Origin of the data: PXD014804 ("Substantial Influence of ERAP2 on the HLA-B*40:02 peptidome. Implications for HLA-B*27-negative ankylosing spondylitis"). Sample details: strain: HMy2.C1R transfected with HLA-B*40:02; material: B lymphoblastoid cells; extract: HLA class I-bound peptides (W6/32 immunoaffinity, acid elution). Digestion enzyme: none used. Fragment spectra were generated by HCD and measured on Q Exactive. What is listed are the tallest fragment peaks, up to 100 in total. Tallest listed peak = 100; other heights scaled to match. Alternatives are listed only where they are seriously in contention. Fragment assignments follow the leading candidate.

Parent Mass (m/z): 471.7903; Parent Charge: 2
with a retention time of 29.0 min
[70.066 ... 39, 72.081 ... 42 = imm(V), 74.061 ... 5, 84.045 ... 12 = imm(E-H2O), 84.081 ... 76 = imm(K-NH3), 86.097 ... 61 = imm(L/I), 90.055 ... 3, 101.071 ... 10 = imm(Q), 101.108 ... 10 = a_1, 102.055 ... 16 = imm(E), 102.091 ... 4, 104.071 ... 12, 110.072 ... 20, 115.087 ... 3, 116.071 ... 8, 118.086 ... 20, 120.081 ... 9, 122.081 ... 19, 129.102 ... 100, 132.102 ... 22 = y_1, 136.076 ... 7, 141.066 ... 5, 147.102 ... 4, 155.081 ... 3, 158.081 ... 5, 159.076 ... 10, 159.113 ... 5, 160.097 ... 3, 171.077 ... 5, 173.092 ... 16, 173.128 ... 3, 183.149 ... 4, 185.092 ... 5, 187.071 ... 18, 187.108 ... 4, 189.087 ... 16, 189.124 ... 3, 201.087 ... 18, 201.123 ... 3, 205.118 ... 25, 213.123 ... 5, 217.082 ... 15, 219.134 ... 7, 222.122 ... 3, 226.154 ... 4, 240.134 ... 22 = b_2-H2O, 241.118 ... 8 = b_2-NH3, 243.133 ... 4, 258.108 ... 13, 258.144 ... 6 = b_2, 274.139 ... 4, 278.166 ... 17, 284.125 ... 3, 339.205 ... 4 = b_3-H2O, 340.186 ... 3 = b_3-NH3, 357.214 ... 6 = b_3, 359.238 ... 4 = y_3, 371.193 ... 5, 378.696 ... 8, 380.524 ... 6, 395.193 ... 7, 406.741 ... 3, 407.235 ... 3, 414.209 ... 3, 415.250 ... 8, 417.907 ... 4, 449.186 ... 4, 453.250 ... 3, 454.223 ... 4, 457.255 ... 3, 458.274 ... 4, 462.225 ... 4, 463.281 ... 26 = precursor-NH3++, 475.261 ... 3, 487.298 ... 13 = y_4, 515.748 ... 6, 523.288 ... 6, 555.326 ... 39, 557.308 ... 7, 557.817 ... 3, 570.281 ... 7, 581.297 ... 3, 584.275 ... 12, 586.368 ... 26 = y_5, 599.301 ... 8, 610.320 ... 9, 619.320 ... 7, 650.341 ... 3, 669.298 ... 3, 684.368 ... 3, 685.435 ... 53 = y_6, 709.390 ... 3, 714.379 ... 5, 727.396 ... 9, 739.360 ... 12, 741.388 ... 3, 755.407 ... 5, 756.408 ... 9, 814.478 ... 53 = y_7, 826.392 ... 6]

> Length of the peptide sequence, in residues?
The peptide is 8 residues long.

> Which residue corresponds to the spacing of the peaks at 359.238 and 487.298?
The residue mass of glutamine (Q) is 128.059, which matches the gap of 128.060.

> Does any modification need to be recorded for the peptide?
No, none to report.

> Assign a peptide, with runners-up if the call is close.
KEVVQRAL, probability 0.98